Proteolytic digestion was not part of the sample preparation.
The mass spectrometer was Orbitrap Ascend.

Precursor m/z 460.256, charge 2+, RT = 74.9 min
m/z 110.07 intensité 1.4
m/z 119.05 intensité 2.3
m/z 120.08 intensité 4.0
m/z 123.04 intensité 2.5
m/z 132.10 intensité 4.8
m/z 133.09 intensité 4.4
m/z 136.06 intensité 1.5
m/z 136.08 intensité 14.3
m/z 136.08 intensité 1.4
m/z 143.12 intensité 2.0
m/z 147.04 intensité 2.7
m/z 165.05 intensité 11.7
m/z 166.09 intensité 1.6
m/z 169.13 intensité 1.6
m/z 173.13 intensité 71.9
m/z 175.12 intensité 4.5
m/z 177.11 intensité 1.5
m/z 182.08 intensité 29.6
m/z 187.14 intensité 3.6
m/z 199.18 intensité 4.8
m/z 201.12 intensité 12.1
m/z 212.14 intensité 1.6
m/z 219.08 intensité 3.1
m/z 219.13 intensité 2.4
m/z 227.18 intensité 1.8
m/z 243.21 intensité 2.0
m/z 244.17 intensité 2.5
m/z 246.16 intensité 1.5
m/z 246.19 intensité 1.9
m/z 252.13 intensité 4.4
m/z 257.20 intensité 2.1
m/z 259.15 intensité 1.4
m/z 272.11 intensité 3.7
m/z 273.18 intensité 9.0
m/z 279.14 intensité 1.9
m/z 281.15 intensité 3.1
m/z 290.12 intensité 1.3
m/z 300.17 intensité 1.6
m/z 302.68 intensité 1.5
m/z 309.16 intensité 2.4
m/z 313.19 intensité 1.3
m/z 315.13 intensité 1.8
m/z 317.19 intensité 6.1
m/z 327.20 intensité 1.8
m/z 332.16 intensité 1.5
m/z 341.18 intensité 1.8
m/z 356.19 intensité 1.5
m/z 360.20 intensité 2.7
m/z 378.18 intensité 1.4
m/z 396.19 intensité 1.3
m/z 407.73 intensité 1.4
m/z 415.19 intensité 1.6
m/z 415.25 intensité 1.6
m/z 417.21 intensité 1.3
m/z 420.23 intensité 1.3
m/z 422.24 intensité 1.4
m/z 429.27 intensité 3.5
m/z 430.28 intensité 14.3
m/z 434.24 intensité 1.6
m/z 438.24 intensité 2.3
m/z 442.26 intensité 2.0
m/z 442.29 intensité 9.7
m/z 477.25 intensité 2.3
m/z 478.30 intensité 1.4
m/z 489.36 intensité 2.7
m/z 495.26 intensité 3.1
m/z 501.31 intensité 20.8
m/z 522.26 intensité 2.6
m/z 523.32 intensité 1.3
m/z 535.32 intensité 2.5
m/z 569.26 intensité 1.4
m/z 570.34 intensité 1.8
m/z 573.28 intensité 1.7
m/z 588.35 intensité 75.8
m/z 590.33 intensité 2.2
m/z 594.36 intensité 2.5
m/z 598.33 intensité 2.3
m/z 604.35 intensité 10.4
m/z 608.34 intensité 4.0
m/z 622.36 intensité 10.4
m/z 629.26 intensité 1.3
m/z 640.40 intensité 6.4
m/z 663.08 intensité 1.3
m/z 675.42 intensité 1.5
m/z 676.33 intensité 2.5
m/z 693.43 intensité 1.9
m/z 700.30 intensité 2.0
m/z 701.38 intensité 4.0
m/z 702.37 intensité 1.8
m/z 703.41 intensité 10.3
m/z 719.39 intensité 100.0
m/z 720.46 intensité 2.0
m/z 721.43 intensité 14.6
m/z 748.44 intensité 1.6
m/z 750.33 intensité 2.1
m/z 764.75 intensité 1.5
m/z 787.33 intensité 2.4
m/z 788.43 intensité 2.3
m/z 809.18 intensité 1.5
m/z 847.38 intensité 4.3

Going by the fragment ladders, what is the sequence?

The precursor m/z of 460.256 at charge 2+ translates to a neutral mass of 918.497 Da.

y ladder, starting at 19.018 for water plus a proton, read from the C-terminus:
y1 175.12: +156.10 = R
y2 246.16: +71.04 = A
y3 317.19: +71.03 = A
y4 430.28: +113.09 = L/I
y5 501.31: +71.03 = A
y6 588.35: +87.04 = S
y7 719.39: +131.04 = M
Spacing between the final y ion and MH+: 200.11 = a gap that fits L/I + S, or T + V (order open)

b ions: N-terminus first, starting mass one proton (1.007):
b2 201.12: +200.11 = a gap that fits L/I + S, or T + V (order open)
b3 332.16: +131.04 = M

Partial sequence: {200.11}MSALAAR. Each L may be isoleucine.

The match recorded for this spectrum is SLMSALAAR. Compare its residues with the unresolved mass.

The gap of 200.11 is SL, calculated 200.116.
Calculated mass 918.496 Da; observed 918.497 Da.

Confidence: 99%
Peak assignments:
  173.13 a2
  175.12 y1
  201.12 b2
  219.08 MS internal
  246.16 y2
  272.11 MSA-H2O internal
  290.12 MSA internal
  300.17 y3-NH3
  317.19 y3
  327.20 ALAA internal
  332.16 b3
  360.20 y7++
  407.73 y8-H2O++
  430.28 y4
  501.31 y5
  570.34 y6-H2O
  588.35 y6
  701.38 y7-H2O
  719.39 y7